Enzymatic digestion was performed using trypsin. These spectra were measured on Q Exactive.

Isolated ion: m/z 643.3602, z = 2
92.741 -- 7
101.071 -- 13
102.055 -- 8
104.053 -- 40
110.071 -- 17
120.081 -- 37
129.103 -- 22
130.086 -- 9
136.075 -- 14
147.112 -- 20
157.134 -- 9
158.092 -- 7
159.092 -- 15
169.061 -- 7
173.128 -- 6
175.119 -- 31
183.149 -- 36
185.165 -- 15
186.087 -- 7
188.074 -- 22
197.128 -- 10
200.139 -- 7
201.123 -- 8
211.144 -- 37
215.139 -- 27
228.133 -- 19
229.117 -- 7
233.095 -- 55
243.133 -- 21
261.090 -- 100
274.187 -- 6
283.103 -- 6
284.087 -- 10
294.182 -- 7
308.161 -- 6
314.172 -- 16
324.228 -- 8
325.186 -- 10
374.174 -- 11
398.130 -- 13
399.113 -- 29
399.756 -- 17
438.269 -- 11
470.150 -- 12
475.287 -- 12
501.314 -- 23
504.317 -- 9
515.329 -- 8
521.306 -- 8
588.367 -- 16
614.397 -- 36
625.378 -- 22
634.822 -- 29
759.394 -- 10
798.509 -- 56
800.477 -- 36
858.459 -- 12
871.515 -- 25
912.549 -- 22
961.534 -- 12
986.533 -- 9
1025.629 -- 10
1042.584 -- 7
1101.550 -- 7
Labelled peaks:
| m/z | ion |
|---|---|
| 261.090 | b(2) |
| 798.509 | y(7) |
| 233.095 | a(2) |
| 104.053 | imm M |
| 129.103 | y(1)-H2O |
| 912.549 | y(8) |
| 147.112 | y(1) |
| 399.756 | y(7)(2+) |
| 588.367 | y(5) |
| 475.287 | y(4) |
| 374.174 | b(3) |
| 438.269 | int(INPI) |
| 325.186 | int(INP) |
| 1025.629 | y(9) |
| 130.086 | y(1)-NH3 |
| 504.317 | y(9)-H2O(2+) |
| 102.055 | imm E |
| 324.228 | int(PIL) |
Suggested sequence: MEINPILNTIK
Confidence: secure
Mods: none
Backbone bonds with an ion: 6 of 10
Neutral mass: 1284.706 Da
Stretches of unproven order: M1-E2, P5-I6, N8-I10
Apparently also in the isolation window: LEALVEDLVQR [z=2] - y(1) 175.119, b(2) 243.133, b(3) 314.172, y(4) 515.329, y(6) 759.394, y(9) 1042.584